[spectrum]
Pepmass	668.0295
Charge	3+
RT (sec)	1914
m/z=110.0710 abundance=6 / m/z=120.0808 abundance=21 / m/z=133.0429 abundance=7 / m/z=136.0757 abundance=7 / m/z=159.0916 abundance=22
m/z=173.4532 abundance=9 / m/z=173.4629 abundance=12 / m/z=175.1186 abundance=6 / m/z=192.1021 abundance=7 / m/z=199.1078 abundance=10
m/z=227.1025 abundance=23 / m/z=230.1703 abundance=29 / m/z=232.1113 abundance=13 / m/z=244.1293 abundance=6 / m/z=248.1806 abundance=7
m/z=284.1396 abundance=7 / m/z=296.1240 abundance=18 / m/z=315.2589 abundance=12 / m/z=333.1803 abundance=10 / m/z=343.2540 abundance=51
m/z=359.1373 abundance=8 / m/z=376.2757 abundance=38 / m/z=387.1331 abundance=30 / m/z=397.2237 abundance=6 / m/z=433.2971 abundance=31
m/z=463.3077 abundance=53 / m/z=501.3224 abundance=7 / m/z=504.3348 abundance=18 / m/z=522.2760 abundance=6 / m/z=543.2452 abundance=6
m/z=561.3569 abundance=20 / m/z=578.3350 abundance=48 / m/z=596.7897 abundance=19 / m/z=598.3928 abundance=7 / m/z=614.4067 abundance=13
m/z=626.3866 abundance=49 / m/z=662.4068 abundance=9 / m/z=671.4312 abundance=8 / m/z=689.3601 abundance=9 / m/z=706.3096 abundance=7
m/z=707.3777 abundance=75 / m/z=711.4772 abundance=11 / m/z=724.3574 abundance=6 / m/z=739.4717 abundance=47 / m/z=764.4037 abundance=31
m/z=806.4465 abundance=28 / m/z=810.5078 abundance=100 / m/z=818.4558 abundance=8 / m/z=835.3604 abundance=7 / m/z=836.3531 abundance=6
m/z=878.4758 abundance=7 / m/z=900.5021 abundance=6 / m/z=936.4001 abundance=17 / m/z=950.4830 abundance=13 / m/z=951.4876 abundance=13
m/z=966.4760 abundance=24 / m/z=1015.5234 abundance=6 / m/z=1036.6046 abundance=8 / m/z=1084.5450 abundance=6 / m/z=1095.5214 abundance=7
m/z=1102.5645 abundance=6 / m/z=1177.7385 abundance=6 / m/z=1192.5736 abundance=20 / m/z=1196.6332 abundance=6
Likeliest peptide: (+229.16)-IPWIAPEC(+57.02)VEDSK(+229.16)
Estimated confidence: 99%
Mods: a TMT 6/10/11-plex tag on the N-terminus, carbamidomethylation on C8 and a TMT 6/10/11-plex tag on K13
Calculated mass: 2001.0647 Da
Bond coverage: 11 of 12
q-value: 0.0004
Taxon: Homo sapiens
Measured neutral mass: 2001.067 Da
Order not fixed by the main ion series: P2-W3
Explained peaks: 133.0429 [Imm-C(cam)], 159.0916 [Imm-W], 199.1078 [int. PE-CO], 227.1025 [int. PE], 230.1703 [whole tag], 284.1396 [int. PW], 315.2589 [a1], 343.2540 [b1], 376.2757 [y1], 387.1331 [int. PEC(+57.02)], 397.2237 [int. PWI], 463.3077 [y2], 578.3350 [y3], 596.7897 [y8²⁺], 598.3928 [a3], 626.3866 [b3], 689.3601 [y4-H2O], 707.3777 [y4], 711.4772 [a4], 739.4717 [b4], 806.4465 [y5], 810.5078 [b5], 966.4760 [y6], 1036.6046 [b7], 1095.5214 [y7], 1192.5736 [y8], 1196.6332 [b8]

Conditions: Biological source: Homo sapiens. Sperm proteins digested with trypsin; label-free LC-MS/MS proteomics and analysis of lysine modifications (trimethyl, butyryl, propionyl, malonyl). Recorded for this sample: material: sperm from semen; clinical group: normal. The sample was digested using trypsin. Measured on Orbitrap Fusion (HCD).